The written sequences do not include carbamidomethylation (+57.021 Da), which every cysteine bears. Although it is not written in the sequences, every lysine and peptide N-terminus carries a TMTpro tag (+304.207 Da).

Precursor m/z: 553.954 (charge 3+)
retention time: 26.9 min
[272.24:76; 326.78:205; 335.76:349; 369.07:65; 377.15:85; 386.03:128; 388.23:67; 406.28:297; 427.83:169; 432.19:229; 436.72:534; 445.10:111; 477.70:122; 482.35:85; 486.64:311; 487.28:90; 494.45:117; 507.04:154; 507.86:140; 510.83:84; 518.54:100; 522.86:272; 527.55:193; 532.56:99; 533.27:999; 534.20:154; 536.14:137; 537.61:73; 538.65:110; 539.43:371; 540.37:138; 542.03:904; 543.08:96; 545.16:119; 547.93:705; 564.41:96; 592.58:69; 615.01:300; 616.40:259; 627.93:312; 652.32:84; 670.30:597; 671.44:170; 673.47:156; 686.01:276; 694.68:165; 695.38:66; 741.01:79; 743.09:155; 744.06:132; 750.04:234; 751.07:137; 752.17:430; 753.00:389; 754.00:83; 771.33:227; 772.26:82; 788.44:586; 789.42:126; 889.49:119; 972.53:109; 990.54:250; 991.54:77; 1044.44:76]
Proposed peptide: TPLGDTTHTCPR
Assignment confidence: secure, 99%
Mods: only the fixed ones
Formula: C63[13C]7H115N19[15N]2O23S
Monoisotopic mass: 1658.8371 Da
Cleavages seen: 9 of 11
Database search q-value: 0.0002
Neutral mass: 1658.840 Da
Order taken from the database: P2-L3, P11-R12
Ion assignments:
y2+ 272.24
y5++ 335.76
b1+ 406.28
y3+ 432.19
y7++ 436.72
y8++ 494.45
y9++ 522.86
y4+ 533.27
y4+ M+1 534.20
p-H2O+++ 547.93
b8++ 564.41
b9++ 615.01
b3+ 616.40
y11++ 627.93
y5-H2O+ 652.32
y5+ 670.30
y5+ M+1 671.44
b4+ 673.47
b10-H2O++ 686.01
y6+ 771.33
y6+ M+1 772.26
b5+ 788.44
b5+ M+1 789.42
b6+ 889.49
b7-H2O+ 972.53
b7+ 990.54
b7+ M+1 991.54
y9+ 1044.44

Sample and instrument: Sample source (organism): Homo sapiens. Sample conditions: material: retina (macular punch inferior to fovea); mixed in multiplex: post-mortem interval 12 h and 18 h, 7 donors; fraction: high pH fraction 21% acetonitrile. Protease for the digest: trypsin. Instrument = Orbitrap Eclipse; fragmentation = CID. MS2 resolution: low (0.5 m/z tolerance).